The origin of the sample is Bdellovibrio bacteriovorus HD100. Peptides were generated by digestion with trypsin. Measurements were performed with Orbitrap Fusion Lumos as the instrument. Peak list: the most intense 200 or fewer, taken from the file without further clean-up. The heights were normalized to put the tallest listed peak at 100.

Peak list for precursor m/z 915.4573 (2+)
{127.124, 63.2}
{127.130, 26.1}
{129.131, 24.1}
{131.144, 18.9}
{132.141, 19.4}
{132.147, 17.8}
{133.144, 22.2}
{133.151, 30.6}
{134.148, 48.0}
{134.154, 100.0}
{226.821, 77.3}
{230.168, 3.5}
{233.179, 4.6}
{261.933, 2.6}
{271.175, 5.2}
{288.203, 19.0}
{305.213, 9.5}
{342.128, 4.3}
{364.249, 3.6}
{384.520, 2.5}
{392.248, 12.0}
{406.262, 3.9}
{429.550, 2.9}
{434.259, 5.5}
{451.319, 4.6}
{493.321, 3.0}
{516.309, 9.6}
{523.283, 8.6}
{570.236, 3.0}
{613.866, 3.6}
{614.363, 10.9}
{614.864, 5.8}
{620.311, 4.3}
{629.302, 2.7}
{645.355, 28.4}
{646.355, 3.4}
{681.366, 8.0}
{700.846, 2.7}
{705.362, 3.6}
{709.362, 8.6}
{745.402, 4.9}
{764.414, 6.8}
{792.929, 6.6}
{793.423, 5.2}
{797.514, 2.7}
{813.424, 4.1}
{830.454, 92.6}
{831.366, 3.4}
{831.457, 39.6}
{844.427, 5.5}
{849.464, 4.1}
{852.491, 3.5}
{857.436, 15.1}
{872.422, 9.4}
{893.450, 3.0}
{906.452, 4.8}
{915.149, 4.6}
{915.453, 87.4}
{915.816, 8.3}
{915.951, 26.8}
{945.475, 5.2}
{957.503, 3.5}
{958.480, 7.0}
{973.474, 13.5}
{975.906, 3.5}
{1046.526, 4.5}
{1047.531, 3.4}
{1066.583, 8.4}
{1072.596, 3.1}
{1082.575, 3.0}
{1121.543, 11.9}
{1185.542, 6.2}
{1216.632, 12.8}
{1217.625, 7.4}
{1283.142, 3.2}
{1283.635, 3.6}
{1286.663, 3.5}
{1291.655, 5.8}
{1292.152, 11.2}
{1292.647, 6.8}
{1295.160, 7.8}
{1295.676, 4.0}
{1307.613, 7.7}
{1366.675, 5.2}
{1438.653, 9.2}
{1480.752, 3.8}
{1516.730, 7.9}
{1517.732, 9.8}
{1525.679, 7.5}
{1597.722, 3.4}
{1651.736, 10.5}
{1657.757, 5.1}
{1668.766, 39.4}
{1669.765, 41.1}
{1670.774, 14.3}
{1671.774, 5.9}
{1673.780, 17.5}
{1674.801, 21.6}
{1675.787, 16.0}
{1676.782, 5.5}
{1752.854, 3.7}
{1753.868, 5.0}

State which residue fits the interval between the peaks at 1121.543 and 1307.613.
The gap is 186.070, which matches tryptophan (W), residue mass 186.079.

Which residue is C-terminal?
R = arginine.

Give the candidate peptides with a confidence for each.
1) [+304.2071]-SMWYTPDEVEIR (0.99)

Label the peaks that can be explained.
| m/z | ion |
|---|---|
| 288.203 | y(2) |
| 516.309 | y(4) |
| 645.355 | y(5) |
| 857.436 | y(7) |
| 958.480 | y(8) |
| 1121.543 | y(9) |
| 1307.613 | y(10) |
| 1438.653 | y(11) |
| 392.248 | b(1) |
| 523.283 | b(2) |
| 709.362 | b(3) |
| 872.422 | b(4) |
| 973.474 | b(5) |
| 1185.542 | b(7) |
| 271.175 | y(2)-NH3 |
| 364.249 | a(1) |
| 681.366 | a(3) |
| 844.427 | a(4) |
| 906.452 | p-H2O++ |
| 915.453 | p++ |
| 342.128 | int(PDE) |
| 570.236 | int(PDEVE) |
| 305.213 | cleaved tag |
| 127.124 | tag reporter |
| 127.130 | tag reporter |
| 129.131 | tag reporter |
| 131.144 | tag reporter |
| 132.141 | tag reporter |
| 132.147 | tag reporter |
| 133.144 | tag reporter |
| 133.151 | tag reporter |
| 134.148 | tag reporter |
| 134.154 | tag reporter |
| 646.355 | y(5) 13C |
| 915.951 | p++ 13C |
Probable co-eluting peptide: [+304.2071]-EFK[+304.2071]VDGQDGITDPIGMSGIR (3+, m/z 915.16): y(6) 620.311, y(8) 830.454, y(9) 945.475, y(10) 1046.526, y(12) 1216.632, y(15) 1516.730